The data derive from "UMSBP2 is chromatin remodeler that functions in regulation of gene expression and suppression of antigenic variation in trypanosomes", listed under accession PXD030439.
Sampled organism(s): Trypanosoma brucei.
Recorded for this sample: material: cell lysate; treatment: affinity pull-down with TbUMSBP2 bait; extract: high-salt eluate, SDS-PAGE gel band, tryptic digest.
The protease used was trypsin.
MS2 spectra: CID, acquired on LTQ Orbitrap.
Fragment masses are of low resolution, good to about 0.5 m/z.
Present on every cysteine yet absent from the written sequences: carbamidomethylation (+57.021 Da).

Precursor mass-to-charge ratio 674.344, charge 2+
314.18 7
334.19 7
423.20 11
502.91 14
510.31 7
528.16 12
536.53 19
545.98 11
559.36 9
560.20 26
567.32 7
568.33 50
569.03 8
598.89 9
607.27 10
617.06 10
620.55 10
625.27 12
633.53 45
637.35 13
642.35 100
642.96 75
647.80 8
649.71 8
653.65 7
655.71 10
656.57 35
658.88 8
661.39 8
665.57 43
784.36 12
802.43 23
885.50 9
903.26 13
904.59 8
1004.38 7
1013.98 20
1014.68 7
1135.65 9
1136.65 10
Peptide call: VLMTTLEHTM[Oxidation]R, probability 0.99
Chemical formula: C56H98N16O18S2
Calculated mass: 1346.6686 Da
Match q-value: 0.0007
Residues whose order the peaks leave open: V1-L2, L6-E7, T9-R11
Assigned peaks:
423.20 → y3
502.91 → y8++
528.16 → b5-H2O
559.36 → y9-H2O++
560.20 → y4
568.33 → y9++
665.57 → parent-H2O++
784.36 → y6-H2O
802.43 → y6
903.26 → y7
1004.38 → y8
1135.65 → y9